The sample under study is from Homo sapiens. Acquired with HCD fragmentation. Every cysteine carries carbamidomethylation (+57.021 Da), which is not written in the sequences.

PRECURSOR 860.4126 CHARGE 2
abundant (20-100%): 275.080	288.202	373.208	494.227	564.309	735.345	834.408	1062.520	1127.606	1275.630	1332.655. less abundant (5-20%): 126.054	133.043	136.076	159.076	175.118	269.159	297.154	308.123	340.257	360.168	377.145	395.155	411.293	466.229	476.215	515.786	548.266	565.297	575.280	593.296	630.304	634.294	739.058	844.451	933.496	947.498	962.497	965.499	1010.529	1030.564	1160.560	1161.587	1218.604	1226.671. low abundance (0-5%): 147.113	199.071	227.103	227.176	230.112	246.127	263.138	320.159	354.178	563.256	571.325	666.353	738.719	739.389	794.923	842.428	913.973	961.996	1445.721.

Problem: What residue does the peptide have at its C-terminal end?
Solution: R (arginine).

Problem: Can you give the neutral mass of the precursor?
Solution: Result 1718.811 Da; calc: (m/z − 1.00728) × 2.

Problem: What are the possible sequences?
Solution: GGCIGGGVDLVTACDIR
Estimated confidence: secure, 99%

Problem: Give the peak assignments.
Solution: 275.080 -> b3+ | 1332.655 -> y13+ | 1062.520 -> y9+ | 735.345 -> y6+ | 288.202 -> y2+ | 1275.630 -> y12+ | 834.408 -> y7+ | 133.043 -> immonium C(cam) | 947.498 -> y8+ | 1161.587 -> y10+ | 1218.604 -> y11+ | 175.118 -> y1+ | 634.294 -> y5+ | 1445.721 -> y14+ | 563.256 -> y4+

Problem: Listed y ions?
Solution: y1, y2, y4, y5, y6, y7, y8, y9, y10, y11, y12, y13 and y14.

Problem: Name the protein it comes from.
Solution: Delta(3,5)-Delta(2,4)-dienoyl-CoA isomerase, mitochondrial (ECH1, Q13011), residues 169 to 185.

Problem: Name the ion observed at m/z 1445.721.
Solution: The peak at m/z 1445.721 belongs to y14+, i.e. the last 14 residues (IGGGVDLVTACDIR), charge 1+.